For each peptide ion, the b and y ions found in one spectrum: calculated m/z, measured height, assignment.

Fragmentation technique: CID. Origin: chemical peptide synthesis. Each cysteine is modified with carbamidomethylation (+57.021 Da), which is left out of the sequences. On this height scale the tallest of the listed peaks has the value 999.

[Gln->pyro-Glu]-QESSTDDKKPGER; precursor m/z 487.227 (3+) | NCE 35
175.119	110	y1
229.622	260	y4^2
241.082	140	b2
293.669	70	y5^2
304.162	20	y2
328.114	180	b3
357.716	879	y6^2
361.183	120	y3
415.146	230	b4
437.675	10	b8^2
458.236	999	y4
472.743	290	y8^2
501.722	10	b9^2
516.194	30	b5
523.267	480	y9^2
550.249	20	b10^2
566.783	380	y10^2
586.331	80	y5
610.299	230	y11^2
631.221	20	b6
643.281	80	b12^2
674.821	40	y12^2
714.426	10	y6
746.247	60	b7
1002.437	50	b9

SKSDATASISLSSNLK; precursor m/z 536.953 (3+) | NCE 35
216.134	50	b2
231.140	10	y4^2
260.197	50	y2
303.166	30	b3
331.161	70	b7^2
374.240	320	y3
418.193	20	b4
431.219	360	b9^2
461.272	509	y4
474.735	450	b10^2
489.230	50	b5
510.290	60	y10^2
531.277	80	b11^2
548.304	999	y5
560.814	30	y11^2
574.793	330	b12^2
590.278	40	b6
596.333	20	y12^2
618.309	150	b13^2
653.846	10	y13^2
661.315	440	b7
675.331	130	b14^2
697.362	20	y14^2
731.873	190	b15^2
748.347	919	b8
761.410	20	y15^2
861.431	190	b9
948.463	60	b10

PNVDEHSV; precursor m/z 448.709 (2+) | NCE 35
205.118	143	y2
212.103	599	b2
311.171	228	b3
342.177	114	y3
346.654	342	b6^2
390.170	999	b7^2
400.183	143	y7^2
426.198	599	b4
471.220	285	y4
555.241	86	b5
586.247	428	y5
685.315	542	y6
692.300	285	b6
779.332	57	b7
799.358	285	y7

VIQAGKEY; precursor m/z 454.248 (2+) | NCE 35
182.081	210	y1
213.160	420	b2
299.190	10	b6^2
311.124	40	y2
341.218	350	b3
348.172	579	y6^2
363.711	180	b7^2
404.714	60	y7^2
412.255	230	b4
439.219	60	y3
469.277	30	b5
496.240	360	y4
567.277	549	y5
597.372	80	b6
695.336	999	y6
726.414	280	b7
808.420	30	y7

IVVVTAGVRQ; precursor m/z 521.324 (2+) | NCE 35
147.076	10	y1
213.160	360	b2
303.178	500	y2
312.228	350	b3
316.180	10	y6^2
402.246	220	y3
411.297	320	b4
415.248	200	y8^2
448.290	280	b9^2
459.267	999	y4
464.782	60	y9^2
512.344	849	b5
530.305	420	y5
583.381	500	b6
631.352	749	y6
640.403	160	b7
730.421	500	y7
739.471	290	b8
829.489	949	y8
895.572	879	b9
928.557	30	y9

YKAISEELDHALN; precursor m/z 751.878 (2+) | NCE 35
292.166	30	b2
363.203	20	b3
454.241	150	y4
476.287	110	b4
563.319	40	b5
569.268	20	y5
570.780	10	y10^2
593.791	210	b10^2
606.299	40	y11^2
629.309	200	b11^2
670.346	150	y12^2
685.851	999	b12^2
692.361	20	b6
811.394	60	y7
821.404	100	b7
934.488	40	b8
940.437	80	y8
1027.469	240	y9
1049.515	70	b9
1140.553	100	y10
1186.574	60	b10
1211.590	270	y11
1257.611	40	b11

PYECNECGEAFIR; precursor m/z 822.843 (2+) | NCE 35
261.123	120	b2
288.203	140	y2
346.690	20	y6^2
390.166	240	b3
435.271	320	y3
491.227	20	y8^2
506.309	659	y4
548.248	30	y9^2
550.197	180	b4
628.263	120	y10^2
635.351	170	y5
664.240	120	b5
692.373	759	y6
774.316	260	y12^2
793.282	470	b6
852.403	999	y7
953.313	180	b7
981.446	390	y8
1010.334	50	b8
1095.489	430	y9
1139.377	200	b9
1210.414	150	b10
1255.519	689	y10
1357.482	110	b11
1384.562	609	y11
1470.566	140	b12
1547.625	90	y12

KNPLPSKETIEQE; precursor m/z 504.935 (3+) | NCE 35
148.060	40	y1
276.119	70	y2
383.235	20	b7^2
405.162	60	y3
438.719	10	y7^2
447.756	20	b8^2
453.282	90	b4
498.280	80	b9^2
518.246	20	y4
530.761	20	y9^2
554.822	380	b10^2
619.293	360	y5
637.367	60	b6
683.372	999	b12^2
692.851	60	y12^2
748.336	20	y6

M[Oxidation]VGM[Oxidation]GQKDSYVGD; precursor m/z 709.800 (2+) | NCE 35
247.111	24	b2
290.135	73	y3
451.168	49	b4
453.198	24	y4
483.705	49	b9^2
508.189	49	b5
540.230	49	y5
558.237	49	y10^2
565.236	390	b10^2
586.748	97	y11^2
614.770	999	b11^2
636.248	171	b6
643.281	390	b12^2
655.257	97	y6
764.343	73	b7
783.352	97	y7
879.370	122	b8
966.402	97	b9
968.432	97	y9
1115.467	73	y10
1129.465	341	b10
1172.489	171	y11
1228.534	24	b11

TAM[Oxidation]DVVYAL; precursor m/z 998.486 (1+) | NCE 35
435.154	50	b4
534.223	160	b5
633.291	420	b6
679.366	50	y6
796.355	539	b7
826.401	20	y7
867.392	999	b8

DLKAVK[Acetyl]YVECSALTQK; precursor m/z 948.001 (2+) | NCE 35
357.213	140	b3
376.219	330	y3
428.250	270	b4
468.726	20	y8^2
480.282	40	b8^2
489.303	200	y4
518.261	30	y9^2
527.319	360	b5
544.803	40	b9^2
560.340	190	y5
599.792	30	y10^2
624.818	30	b10^2
647.372	200	y6
668.334	40	b11^2
697.424	529	b6
734.379	60	y12^2
760.395	200	b13^2
769.898	180	y13^2
807.403	509	y7
810.919	110	b14^2
833.945	280	y14^2
860.488	450	b7
874.948	100	b15^2
890.487	549	y15^2
936.445	659	y8
959.556	230	b8
1035.514	609	y9
1088.599	210	b9
1198.577	999	y10
1248.629	140	b10
1335.661	180	b11
1368.683	809	y11
1406.698	170	b12
1467.751	380	y12
1519.782	350	b13
1538.788	519	y13
1620.830	210	b14
1748.889	40	b15

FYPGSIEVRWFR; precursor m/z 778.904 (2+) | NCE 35
311.139	20	b2
322.187	30	y2
446.743	10	y6^2
465.213	10	b4
503.285	20	y7^2
508.267	110	y3
525.274	10	b9^2
546.801	30	y8^2
575.312	20	y9^2
618.314	20	b10^2
623.838	999	y10^2
664.368	30	y4
665.329	40	b6
691.848	20	b11^2
705.370	150	y11^2
763.436	240	y5
794.372	20	b7
892.479	20	y6
893.440	10	b8
1005.563	20	y7
1049.542	50	b9
1149.616	20	y9
1235.621	20	b10
1246.669	70	y10
1382.689	100	b11

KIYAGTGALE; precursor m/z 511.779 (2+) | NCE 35
148.060	130	y1
242.186	90	b2
261.145	320	y2
332.182	20	y3
381.711	130	b8^2
389.203	140	y4
405.250	280	b3
438.253	270	b9^2
476.287	280	b4
490.251	140	y5
533.308	70	b5
547.272	250	y6
618.309	350	y7
634.356	210	b6
691.377	50	b7
762.414	669	b8
781.373	160	y8
875.499	999	b9